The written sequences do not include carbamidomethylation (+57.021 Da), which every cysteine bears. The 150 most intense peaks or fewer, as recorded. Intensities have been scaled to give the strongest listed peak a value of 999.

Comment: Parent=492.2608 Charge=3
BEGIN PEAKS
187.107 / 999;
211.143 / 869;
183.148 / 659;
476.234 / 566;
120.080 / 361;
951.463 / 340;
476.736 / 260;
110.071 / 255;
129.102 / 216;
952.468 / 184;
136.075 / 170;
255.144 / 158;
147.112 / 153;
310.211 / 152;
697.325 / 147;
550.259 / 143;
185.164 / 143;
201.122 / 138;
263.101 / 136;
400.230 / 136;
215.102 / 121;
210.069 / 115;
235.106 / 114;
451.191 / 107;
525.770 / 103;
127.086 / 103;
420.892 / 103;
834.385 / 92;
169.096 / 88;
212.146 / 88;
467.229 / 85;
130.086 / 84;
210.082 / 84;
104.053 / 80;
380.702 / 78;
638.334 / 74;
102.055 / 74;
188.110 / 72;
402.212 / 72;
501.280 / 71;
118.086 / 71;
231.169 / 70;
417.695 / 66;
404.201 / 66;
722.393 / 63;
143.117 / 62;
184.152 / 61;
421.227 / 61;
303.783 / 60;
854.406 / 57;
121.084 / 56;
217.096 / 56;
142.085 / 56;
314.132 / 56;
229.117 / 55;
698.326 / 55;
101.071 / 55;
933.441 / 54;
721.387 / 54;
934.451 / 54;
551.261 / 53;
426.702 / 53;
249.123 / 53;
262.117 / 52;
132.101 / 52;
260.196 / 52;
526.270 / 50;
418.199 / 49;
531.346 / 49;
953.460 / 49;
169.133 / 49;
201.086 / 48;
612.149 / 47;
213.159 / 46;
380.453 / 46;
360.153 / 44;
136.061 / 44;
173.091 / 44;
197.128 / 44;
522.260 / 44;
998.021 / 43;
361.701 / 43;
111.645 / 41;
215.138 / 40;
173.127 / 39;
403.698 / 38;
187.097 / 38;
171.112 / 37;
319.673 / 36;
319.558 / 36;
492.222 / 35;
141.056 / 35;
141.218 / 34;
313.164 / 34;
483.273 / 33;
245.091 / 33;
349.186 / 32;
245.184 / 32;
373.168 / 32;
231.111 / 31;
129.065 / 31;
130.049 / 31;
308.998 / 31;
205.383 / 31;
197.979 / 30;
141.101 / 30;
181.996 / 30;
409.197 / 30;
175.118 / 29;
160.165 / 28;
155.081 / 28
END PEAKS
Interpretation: DVPLVPTDHVFHV
Est. probability: 99%
Other possibilities: none
Elemental formula: C69H103N17O19
Bond coverage: 9 of 12
Neutral mass: 1473.761 Da
Residues whose order the peaks leave open: D1-V2, P3-L4, T7-D8
Interpreted peaks:
118.086 y1
255.144 y2
402.212 y3
501.280 y4
638.334 y5
319.673 y5++
854.406 y7
951.463 y8
476.234 y8++
525.770 y9++
420.892 y11+++
215.102 b2
483.273 y4-H2O
467.229 y8-H2O++
187.107 a2
310.211 internal-VPL
314.132 internal-PTD
451.191 internal-PTDH
550.259 internal-PTDHV
697.325 internal-PTDHVF
110.071 imm H
120.080 imm F
121.084 imm F isotope
188.110 a2 isotope
421.227 y11+++ isotope
476.736 y8++ isotope
526.270 y9++ isotope
551.261 internal-PTDHV isotope
698.326 internal-PTDHVF isotope
952.468 y8 isotope

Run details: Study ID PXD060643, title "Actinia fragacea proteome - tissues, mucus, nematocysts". The specimen is from Actinia fragacea. Sample details: extract: SDT buffer protein extract, trypsin digest. The peptides result from digestion with trypsin. MS instrument: Q Exactive HF | fragmentation: HCD.